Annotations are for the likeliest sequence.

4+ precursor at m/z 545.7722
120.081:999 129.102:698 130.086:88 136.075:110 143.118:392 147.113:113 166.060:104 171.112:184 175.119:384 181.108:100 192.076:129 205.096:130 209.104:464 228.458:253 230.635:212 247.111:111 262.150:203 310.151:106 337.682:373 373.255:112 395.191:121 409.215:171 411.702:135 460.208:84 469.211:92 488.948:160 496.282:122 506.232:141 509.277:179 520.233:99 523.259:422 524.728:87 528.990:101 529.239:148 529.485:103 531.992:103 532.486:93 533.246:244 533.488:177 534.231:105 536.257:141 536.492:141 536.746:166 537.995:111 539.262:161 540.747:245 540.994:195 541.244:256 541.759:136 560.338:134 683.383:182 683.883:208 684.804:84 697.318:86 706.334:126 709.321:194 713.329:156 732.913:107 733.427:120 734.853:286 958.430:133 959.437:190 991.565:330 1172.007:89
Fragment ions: 175.12: y1 +R, 373.26: y3 +VV, 713.33: b6, 469.21: b8++ +HS, 460.21: b8-H2O++, 534.23: b9-NH3++, 120.08: immonium F
Peptide call: ADNRQQHSFIGSTNNHVVR
Chance of being right: 0.60
Not ruled out: -

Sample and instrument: The sample comes from Homo sapiens. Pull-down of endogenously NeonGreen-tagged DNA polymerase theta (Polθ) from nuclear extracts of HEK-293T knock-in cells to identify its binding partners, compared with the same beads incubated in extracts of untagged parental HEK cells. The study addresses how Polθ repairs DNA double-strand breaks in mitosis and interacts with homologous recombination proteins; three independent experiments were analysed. The sample: strain: HEK-293T; material: nuclear extract; extract: mNeonGreen-Trap immunoprecipitation. Proteins were proteolysed with trypsin. The measurements used Orbitrap Exploris 480 as the mass spectrometer and HCD for fragmentation.